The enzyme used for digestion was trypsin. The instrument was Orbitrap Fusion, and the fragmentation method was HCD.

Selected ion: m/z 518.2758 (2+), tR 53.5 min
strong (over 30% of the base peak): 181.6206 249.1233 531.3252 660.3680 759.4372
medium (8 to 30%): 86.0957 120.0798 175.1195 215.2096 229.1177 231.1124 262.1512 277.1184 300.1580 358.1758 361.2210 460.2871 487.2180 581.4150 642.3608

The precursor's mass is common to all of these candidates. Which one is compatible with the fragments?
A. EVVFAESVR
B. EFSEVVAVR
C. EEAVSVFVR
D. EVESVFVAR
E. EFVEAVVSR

Answer: E

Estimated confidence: very strong
Fragment ions:
* 175.1195 = y1
* 262.1512 = y2
* 361.2210 = y3
* 460.2871 = y4
* 531.3252 = y5
* 660.3680 = y6
* 759.4372 = y7
* 277.1184 = b2
* 642.3608 = y6-H2O
* 358.1758 = b3-H2O
* 487.2180 = b4-H2O
* 249.1233 = a2
* 229.1177 = internal-VE
* 300.1580 = internal-VEA
* 120.0798 = immonium F